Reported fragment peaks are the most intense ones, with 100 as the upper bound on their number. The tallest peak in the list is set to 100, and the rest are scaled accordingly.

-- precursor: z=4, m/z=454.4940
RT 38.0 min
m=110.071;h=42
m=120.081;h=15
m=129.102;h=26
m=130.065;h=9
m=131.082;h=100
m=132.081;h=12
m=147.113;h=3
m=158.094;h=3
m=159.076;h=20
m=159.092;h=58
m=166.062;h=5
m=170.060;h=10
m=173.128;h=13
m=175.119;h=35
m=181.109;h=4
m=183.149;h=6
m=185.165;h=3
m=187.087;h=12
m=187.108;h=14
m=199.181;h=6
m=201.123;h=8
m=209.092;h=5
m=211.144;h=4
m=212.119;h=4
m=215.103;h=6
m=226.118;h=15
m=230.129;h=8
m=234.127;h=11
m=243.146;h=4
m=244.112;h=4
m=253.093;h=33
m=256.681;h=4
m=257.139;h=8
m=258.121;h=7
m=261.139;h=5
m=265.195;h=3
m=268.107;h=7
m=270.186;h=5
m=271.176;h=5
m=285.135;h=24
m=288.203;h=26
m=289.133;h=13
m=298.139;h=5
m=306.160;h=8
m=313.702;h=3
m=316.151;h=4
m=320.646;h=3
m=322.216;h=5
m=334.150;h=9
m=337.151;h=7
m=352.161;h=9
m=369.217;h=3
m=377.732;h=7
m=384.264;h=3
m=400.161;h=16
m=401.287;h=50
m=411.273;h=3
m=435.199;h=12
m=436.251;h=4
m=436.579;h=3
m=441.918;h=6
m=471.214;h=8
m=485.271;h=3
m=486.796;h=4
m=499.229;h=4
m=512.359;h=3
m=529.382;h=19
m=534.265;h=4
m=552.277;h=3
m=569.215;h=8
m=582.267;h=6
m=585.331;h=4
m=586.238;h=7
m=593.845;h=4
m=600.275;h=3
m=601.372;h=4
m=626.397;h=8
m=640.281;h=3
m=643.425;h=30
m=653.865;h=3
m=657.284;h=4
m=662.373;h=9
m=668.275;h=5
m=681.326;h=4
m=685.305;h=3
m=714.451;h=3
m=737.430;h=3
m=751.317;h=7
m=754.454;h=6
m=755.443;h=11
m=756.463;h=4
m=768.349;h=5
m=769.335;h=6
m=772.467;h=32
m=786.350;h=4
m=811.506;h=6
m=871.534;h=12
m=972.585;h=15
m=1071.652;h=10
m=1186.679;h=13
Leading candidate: SAWFHDVTVENKLIR (99%)
Molecular formula: C83H127N23O23; Calculated mass: 1813.9475 Da; Bonds covered: 12 of 14; Precursor neutral mass: 1813.947 Da; Residues whose order the peaks leave open: S1-A2, W3-F4
Matched peaks:
m/z 175.119: y1
m/z 288.203: y2
m/z 401.287: y3
m/z 529.382: y4
m/z 265.195: y4++
m/z 643.425: y5
m/z 322.216: y5++
m/z 772.467: y6
m/z 871.534: y7
m/z 972.585: y8
m/z 486.796: y8++
m/z 1071.652: y9
m/z 1186.679: y10
m/z 593.845: y10++
m/z 662.373: y11++
m/z 441.918: y11+++
m/z 159.076: b2
m/z 158.094: y1-NH3
m/z 271.176: y2-NH3
m/z 384.264: y3-NH3
m/z 512.359: y4-NH3
m/z 256.681: y4-NH3++
m/z 626.397: y5-NH3
m/z 313.702: y5-NH3++
m/z 754.454: y6-H2O
m/z 755.443: y6-NH3
m/z 377.732: y6-H2O++
m/z 585.331: y10-NH3++
m/z 653.865: y11-NH3++
m/z 131.082: a2
m/z 173.128: VT-CO internal
m/z 187.108: DV-CO internal
m/z 201.123: VT internal
m/z 215.103: DV internal
m/z 243.146: NK internal
m/z 253.093: HD internal
m/z 257.139: FH-CO internal
m/z 285.135: FH internal
m/z 298.139: DVT-H2O internal
m/z 316.151: DVT internal
m/z 352.161: HDV internal
m/z 400.161: FHD internal
m/z 471.214: WFH internal
m/z 485.271: ENKL internal
m/z 499.229: FHDV internal
m/z 586.238: WFHD internal
m/z 110.071: imm. H
m/z 120.081: imm. F
m/z 159.092: imm. W

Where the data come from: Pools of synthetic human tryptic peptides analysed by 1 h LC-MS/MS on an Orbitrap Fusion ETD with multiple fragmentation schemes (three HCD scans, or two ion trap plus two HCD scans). Fragmentation was done with HCD. Material: synthetic peptides.